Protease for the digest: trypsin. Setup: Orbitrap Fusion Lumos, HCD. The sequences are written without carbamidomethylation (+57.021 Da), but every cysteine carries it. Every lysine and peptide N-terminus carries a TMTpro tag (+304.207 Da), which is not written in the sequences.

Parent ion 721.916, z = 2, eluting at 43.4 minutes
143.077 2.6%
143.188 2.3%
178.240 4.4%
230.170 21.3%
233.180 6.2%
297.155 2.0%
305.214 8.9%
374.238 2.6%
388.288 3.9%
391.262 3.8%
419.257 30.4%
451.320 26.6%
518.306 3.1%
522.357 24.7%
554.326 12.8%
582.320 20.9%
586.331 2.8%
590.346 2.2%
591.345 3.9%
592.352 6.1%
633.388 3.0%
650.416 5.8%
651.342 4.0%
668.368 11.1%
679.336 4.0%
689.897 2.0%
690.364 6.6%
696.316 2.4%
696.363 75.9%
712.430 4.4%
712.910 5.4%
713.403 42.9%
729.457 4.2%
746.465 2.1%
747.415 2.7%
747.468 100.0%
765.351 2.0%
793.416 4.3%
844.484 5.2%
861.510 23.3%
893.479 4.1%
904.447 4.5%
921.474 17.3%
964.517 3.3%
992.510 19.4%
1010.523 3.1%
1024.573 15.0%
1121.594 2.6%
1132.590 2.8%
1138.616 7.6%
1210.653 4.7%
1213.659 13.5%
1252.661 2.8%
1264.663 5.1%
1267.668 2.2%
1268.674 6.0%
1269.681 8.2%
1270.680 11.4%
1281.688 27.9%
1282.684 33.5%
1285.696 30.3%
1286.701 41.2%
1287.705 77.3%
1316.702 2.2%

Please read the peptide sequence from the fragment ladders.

For precursor m/z 721.916 and charge 2+: neutral mass 1441.817 Da.

Reading from the C-terminal end, the y series starts at water plus a proton (19.018):
y1 451.320: +432.302 = K(+304.21)
y2 522.357: +71.037 = A
y3 650.416: +128.059 = Q
y4 747.468: +97.052 = P
y5 861.510: +114.042 = N
y6 1024.573: +163.063 = Y
From the final y ion to the full peptide (MH+): 418.25 = N with the terminal +304.21

Stepping through the b ions from the N-terminus, beginning from a proton (1.007):
b1 419.257: +418.250 = N with the terminal +304.21
b2 582.320: +163.063 = Y
b3 696.363: +114.043 = N
b4 793.416: +97.053 = P
b5 921.474: +128.058 = Q
b6 992.510: +71.036 = A
Spacing between the final b ion and MH+ minus water: 432.30 = K(+304.21)

Matched to NYNPQAK, 1441.817 Da calc.

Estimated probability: 0.99
Ion assignments: 747.47: y(4) | 696.36: b(3) | 713.40: p-NH3^2 | 419.26: b(1) | 451.32: y(1) | 522.36: y(2) | 861.51: y(5) | 582.32: b(2) | 992.51: b(6) | 921.47: b(5) | 1024.57: y(6) | 554.33: a(2) | 668.37: a(3) | 305.21: whole tag | 650.42: y(3) | 712.91: p-H2O^2 | 844.48: y(5)-NH3 | 904.45: b(5)-NH3 | 793.42: b(4) | 729.46: y(4)-H2O | 893.48: a(5) | 679.34: b(3)-NH3 | 391.26: a(1) | 964.52: a(6) | 633.39: y(3)-NH3 | 374.24: y(4)^2 | 297.16: PQA internal